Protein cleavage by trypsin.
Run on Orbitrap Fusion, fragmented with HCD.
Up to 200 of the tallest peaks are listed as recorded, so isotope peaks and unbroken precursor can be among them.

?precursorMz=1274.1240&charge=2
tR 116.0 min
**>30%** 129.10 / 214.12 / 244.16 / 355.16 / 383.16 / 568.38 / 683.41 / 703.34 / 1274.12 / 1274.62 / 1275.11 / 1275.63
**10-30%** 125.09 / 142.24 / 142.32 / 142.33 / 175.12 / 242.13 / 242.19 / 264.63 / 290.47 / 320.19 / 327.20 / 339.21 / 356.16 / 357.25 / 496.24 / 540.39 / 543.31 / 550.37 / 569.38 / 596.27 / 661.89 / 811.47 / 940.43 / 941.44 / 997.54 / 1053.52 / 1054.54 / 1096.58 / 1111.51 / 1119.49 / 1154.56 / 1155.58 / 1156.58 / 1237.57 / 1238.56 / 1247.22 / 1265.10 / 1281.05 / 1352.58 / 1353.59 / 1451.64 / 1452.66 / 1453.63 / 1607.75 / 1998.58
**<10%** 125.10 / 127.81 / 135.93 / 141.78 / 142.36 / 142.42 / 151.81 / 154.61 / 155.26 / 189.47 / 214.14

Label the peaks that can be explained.
y_1-H2O (129.10); b_2 (214.12); y_2 (244.16); b_3 (327.20); y_3 (357.25); a_5 (540.39); y_5 (543.31); b_5-H2O (550.37); b_5 (568.38); b_6 (683.41); y_6 (703.34); b_7 (811.47); b_9 (997.54); b_10 (1096.58); y_11 (1237.57); prec-H2O(2+) (1265.10); prec(2+) (1274.12); prec(2+) M+1 (1274.62); prec(2+) M+2 (1275.11); y_12 (1352.58); y_13 (1451.64)

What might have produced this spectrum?
VNLKLDQADVVDC[+57.0215]STSVC[+57.0215]GELPK, 0.99

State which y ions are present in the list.
y2, y3, y5, y6, y11, y12 and y13.

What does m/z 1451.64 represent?
The signal at m/z 1451.64 corresponds to y_13, namely the last 13 residues (VDCSTSVCGELPK), charge 1+.

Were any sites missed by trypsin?
Missed sites: 1, after K4.